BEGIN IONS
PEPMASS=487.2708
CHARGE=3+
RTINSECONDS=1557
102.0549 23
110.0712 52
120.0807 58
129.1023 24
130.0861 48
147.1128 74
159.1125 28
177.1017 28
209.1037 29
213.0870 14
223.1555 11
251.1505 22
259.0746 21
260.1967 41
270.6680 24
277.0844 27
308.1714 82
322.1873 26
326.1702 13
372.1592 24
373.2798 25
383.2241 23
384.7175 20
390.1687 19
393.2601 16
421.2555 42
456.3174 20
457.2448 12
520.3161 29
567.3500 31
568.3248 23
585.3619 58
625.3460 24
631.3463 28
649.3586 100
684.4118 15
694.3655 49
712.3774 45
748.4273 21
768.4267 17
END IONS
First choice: VAHLFGSVEM[Oxidation]LIK
Certainty: 0.99
PTMs: oxidation on M10; Theoretical neutral mass: 1458.7905 Da; Share of listed intensity explained: 83%; Bond coverage: 10 of 12; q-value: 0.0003; Protein match: Probable xyloglucan endotransglucosylase/hydrolase protein 26 (XTH26, Q9SVV2); Location: 65-77; Measured neutral mass: 1458.791 Da; Residues whose order the peaks leave open: V1-H3
Matched peaks:
m/z 102.0549: immonium E
m/z 110.0712: immonium H
m/z 120.0807: immonium F
m/z 129.1023: y1-H2O
m/z 130.0861: y1-NH3
m/z 147.1128: y1
m/z 209.1037: AH internal
m/z 223.1555: HL-CO internal
m/z 251.1505: HL internal
m/z 259.0746: EM[Oxidation]-H2O internal
m/z 260.1967: y2
m/z 277.0844: EM[Oxidation] internal
m/z 308.1714: b3
m/z 322.1873: AHL internal
m/z 372.1592: EM[Oxidation]L-H2O internal
m/z 373.2798: y3
m/z 390.1687: EM[Oxidation]L internal
m/z 393.2601: a4
m/z 421.2555: b4
m/z 456.3174: y4-CH4SO
m/z 520.3161: y4
m/z 568.3248: b5
m/z 585.3619: y5-CH4SO
m/z 625.3460: b6
m/z 631.3463: y5-H2O
m/z 649.3586: y5
m/z 694.3655: b7-H2O
m/z 712.3774: b7
m/z 748.4273: y6

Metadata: Sample conditions: organism: Arabidopsis thaliana; strain: Columbia; material: native 2D gel piece of submerged culture medium; genotype: wild type; medium: B5 liquid medium with 1% sucrose; extract: in-gel Lys-C/trypsin digest. Protein cleavage by trypsin. Which instrument and fragmentation? Q Exactive and HCD.